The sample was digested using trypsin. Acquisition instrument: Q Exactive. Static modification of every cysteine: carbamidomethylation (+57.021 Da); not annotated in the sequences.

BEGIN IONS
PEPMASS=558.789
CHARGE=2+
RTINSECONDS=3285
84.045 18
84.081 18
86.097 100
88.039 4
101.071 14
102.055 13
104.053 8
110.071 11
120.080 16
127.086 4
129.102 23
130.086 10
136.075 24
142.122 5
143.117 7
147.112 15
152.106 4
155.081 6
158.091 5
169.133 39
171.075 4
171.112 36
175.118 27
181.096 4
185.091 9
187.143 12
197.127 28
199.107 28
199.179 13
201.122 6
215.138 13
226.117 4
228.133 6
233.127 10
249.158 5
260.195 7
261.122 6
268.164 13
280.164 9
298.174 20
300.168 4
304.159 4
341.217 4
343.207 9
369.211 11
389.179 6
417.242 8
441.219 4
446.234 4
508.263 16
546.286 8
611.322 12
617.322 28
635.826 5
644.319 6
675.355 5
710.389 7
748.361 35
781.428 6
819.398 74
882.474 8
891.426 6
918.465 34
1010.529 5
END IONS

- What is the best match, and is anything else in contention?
  TPVAMAEIER (confident, 99%)

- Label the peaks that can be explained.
  84.045 E-H2O immonium | 86.097 L/I immonium | 102.055 E immonium | 104.053 M immonium | 158.091 y1-NH3 | 169.133 internal PV-CO | 171.112 a2 | 175.118 y1 | 181.096 b2-H2O | 197.127 internal PV | 199.107 b2 | 268.164 internal PVA | 280.164 b3-H2O | 298.174 b3 | 304.159 y2 | 341.217 a4 | 369.211 b4 | 417.242 y3 | 508.263 y9 2+ | 546.286 y4 | 617.322 y5 | 748.361 y6 | 819.398 y7 | 918.465 y8

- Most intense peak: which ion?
  The peak at m/z 86.097 is assigned to L/I immonium, which represents the immonium ion of leucine or isoleucine.

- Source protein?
  Coiled-coil and C2 domain-containing protein 1B (CC2D1A, A0A671TME7), residues 47 to 56.

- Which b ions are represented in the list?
  b2, b3 and b4.